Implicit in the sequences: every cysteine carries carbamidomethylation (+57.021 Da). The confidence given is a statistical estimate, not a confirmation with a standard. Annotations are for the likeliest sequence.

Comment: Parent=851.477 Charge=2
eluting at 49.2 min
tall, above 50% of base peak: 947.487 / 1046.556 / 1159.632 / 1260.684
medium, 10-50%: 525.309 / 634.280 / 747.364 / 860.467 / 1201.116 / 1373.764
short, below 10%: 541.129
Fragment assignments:
* 525.309 = b6-H2O+
* 634.280 = y6+
* 747.364 = y7+
* 947.487 = y9+
* 1046.556 = y10+
* 1159.632 = y11+
* 1260.684 = y12+
* 1373.764 = y13+
Assignment: AGTVLTLVSLLESADGR
Assignment confidence: 90%
Mods: none | Explained intensity: 92% | Protein: Protein CELLULOSE SYNTHASE INTERACTIVE 1 (CSI1, F4IIM1) | Species: Arabidopsis thaliana | Order taken from the database: A1-V4, S9-L10, E12-R17

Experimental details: Organism of origin: Arabidopsis thaliana. The sample: strain: Col-0; time: 2.5 weeks growth; medium: soil, 16 hour photoperiod. Digestion enzyme: trypsin. Note that the instrument was Q Exactive.